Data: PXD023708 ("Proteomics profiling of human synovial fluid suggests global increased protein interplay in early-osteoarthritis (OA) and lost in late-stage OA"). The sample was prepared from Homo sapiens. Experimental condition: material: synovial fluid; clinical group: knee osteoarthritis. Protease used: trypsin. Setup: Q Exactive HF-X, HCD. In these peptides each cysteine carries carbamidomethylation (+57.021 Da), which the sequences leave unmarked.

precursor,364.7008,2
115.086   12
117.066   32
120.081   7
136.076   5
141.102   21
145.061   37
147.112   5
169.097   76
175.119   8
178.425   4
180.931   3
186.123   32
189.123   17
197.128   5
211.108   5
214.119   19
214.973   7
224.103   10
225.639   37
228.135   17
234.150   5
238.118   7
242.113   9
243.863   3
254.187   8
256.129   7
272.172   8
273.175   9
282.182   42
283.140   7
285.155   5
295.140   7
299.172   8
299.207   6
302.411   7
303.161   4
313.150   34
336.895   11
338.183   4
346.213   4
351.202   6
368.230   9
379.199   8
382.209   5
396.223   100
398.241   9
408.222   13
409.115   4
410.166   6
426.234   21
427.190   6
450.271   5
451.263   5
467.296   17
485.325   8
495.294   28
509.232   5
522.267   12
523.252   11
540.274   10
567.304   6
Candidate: GSPAINVA [high, 95%]
Chemical formula: C31H53N9O11
Monoisotopic mass: 727.3865 Da
Share of listed intensity explained: 52%
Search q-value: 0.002
Species: Homo sapiens
Cleavage: one end was not made by the enzyme
Ions assigned:
396.223,internal PAIN
282.182,internal PAI
145.061,b2
313.150,b4
117.066,a2
495.294,internal PAINV
426.234,b5
214.119,a3
189.123,y2
408.222,b5-H2O
522.267,b6-H2O
523.252,b6-NH3
224.103,b3-H2O
540.274,b6
398.241,y4-H2O
242.113,b3
299.172,internal AIN
238.118,internal SPA-H2O
256.129,internal SPA
295.140,b4-H2O
285.155,y3-H2O